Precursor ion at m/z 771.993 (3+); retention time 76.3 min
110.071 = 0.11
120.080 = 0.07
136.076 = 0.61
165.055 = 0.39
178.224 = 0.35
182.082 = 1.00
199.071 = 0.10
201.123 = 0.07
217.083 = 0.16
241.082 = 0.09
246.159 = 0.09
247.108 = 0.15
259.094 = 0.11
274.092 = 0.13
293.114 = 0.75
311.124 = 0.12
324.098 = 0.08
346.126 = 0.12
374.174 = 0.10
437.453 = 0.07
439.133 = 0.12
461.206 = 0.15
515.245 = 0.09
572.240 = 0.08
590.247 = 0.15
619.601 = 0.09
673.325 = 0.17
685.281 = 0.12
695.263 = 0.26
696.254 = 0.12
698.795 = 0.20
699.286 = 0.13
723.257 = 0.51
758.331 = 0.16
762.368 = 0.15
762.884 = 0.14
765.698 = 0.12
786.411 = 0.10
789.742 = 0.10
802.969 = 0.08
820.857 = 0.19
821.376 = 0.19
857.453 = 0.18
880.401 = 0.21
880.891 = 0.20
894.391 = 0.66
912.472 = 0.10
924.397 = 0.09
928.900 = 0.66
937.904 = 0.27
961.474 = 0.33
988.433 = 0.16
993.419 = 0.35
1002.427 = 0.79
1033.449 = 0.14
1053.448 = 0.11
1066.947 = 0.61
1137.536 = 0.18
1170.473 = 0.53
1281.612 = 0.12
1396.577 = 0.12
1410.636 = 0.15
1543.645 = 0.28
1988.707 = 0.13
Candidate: YC(+57.02)DFHPGVGHPEFPFSEEY
Probability: 0.99
Elemental formula: C108H136N24O32S
Monoisotopic mass: 2312.9473 Da
Bond coverage: 11 of 18
Order taken from the database: Y1-C2, F4-H5, P6-H10, P11-E12
Fragment assignments:
110.07,immonium H
120.08,immonium F
136.08,immonium Y
182.08,y1
199.07,int(SE-18)
217.08,int(SE)
241.08,int(EE-18)
259.09,int(EE)
293.11,y2-18
311.12,y2
324.10,b2
346.13,int(SEE)
374.17,int(PEF)
439.13,b3
461.21,int(PFSE)
590.25,int(PFSEE)
695.26,a5
698.80,b12(2+)
723.26,b5
820.86,b14(2+)
894.39,b15(2+)
928.90,b16-18(2+)
937.90,b16(2+)
993.42,b17-18(2+)
1002.43,b17(2+)
1066.95,b18(2+)
1170.47,b10
1396.58,b12
1543.65,b13

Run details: Proteins were proteolysed with trypsin. Data were collected with HCD fragmentation on Orbitrap Fusion Lumos.